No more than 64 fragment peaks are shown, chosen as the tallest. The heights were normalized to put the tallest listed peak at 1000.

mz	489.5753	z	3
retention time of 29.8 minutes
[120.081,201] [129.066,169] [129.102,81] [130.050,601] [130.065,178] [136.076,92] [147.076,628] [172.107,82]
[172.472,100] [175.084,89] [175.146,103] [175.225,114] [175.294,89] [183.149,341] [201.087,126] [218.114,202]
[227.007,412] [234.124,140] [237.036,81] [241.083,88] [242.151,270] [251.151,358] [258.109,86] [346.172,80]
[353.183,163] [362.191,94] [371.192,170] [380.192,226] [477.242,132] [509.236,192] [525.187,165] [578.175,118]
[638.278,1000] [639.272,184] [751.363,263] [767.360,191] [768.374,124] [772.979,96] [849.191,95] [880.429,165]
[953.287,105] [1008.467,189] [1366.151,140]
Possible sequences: {"LHEEEIQELQAQ": "very strong"}
Modifications: none
Calculated monoisotopic mass: 1465.7049 Da
Error: -0.6 ppm
Explained intensity: 55%
Backbone bonds with an ion: 9 of 11
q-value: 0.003
Taxon: Homo sapiens
Precursor neutral mass: 1465.704 Da
Explained peaks:
[120.081,201](?) [129.066,169](y1-H2O) [129.102,81](?) [130.050,601](y1-NH3) [130.065,178](?) [136.076,92](?) [147.076,628](y1) [172.107,82](?)
[172.472,100](?) [175.084,89](?) [175.146,103](?) [175.225,114](?) [175.294,89](?) [183.149,341](?) [201.087,126](y2-NH3) [218.114,202](y2)
[227.007,412](?) [234.124,140](?) [237.036,81](?) [241.083,88](?) [242.151,270](int(IQ)) [251.151,358](b2) [258.109,86](int(QE)) [346.172,80](y3)
[353.183,163](int(EIQ-H2O)) [362.191,94](?) [371.192,170](int(EIQ)) [380.192,226](b3) [477.242,132](?) [509.236,192](b4) [525.187,165](?) [578.175,118](?)
[638.278,1000](b5) [639.272,184](?) [751.363,263](b6) [767.360,191](?) [768.374,124](?) [772.979,96](?) [849.191,95](?) [880.429,165](?)
[953.287,105](?) [1008.467,189](b8) [1366.151,140](?)

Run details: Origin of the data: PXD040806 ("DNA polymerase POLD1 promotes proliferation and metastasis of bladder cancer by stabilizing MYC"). The sample originates from Homo sapiens. Recorded for this sample: strain: HEK 293T; material: cells; extract: anti-Flag immunoprecipitate. Protease used: trypsin. Recorded with HCD fragmentation (instrument: Orbitrap Exploris 480).